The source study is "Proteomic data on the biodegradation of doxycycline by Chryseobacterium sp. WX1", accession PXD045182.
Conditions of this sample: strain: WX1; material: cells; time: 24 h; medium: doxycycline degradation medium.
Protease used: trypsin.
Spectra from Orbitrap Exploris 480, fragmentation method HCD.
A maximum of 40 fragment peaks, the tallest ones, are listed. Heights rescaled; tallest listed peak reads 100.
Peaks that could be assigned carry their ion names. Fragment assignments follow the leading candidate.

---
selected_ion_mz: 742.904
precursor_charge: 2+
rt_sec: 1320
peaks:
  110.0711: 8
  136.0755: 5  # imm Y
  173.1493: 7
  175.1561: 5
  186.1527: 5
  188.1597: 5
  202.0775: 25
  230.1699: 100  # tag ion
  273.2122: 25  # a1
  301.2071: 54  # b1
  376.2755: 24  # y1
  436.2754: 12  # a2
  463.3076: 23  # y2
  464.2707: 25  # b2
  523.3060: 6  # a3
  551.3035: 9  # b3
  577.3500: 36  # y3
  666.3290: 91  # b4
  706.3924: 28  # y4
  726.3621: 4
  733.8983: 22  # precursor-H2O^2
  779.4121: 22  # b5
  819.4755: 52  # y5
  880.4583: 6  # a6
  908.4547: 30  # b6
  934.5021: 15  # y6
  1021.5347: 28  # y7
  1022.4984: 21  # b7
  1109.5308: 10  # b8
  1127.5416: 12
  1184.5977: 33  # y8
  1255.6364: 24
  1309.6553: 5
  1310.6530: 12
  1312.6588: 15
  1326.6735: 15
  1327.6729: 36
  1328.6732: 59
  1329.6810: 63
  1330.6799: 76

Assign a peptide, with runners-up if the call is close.
* (tmt)-AYSDIENSK(tmt) (99%)

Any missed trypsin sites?
No, none.

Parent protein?
XRE family transcriptional regulator (EG352_11845, A0AAD0YWV3, Chryseobacterium indologenes), residues 32 to 40; it is shared, with other genes numbering 4.

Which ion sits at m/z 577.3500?
The ion y3 accounts for m/z 577.3500: the last 3 residues (NSK), charge 1+.

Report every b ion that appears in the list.
b1, b2, b3, b4, b5, b6, b7 and b8.